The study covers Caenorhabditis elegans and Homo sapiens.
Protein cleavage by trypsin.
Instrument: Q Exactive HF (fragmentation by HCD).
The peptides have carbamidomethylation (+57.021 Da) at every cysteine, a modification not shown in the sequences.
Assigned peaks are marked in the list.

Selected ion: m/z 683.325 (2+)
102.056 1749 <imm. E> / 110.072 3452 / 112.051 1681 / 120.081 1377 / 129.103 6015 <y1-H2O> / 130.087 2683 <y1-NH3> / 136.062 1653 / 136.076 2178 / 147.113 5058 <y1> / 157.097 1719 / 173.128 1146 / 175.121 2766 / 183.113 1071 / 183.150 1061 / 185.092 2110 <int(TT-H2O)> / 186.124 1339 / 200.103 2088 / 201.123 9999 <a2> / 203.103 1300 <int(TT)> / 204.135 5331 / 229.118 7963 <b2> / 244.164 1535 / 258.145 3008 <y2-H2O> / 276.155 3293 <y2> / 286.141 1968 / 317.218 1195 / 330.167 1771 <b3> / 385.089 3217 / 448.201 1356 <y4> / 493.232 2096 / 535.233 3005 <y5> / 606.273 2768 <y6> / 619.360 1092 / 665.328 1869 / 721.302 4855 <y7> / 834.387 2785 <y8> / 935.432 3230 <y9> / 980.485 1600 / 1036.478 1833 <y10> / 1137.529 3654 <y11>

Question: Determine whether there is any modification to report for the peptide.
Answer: No, none.

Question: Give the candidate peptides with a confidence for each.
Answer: VETTTIDASGDEK
Certainty: 99%
Could also be: none close

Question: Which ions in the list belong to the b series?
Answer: b2 and b3.

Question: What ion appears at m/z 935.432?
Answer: The identity of the m/z 935.432 peak is y9: the last 9 residues (TIDASGDEK), charge 1+.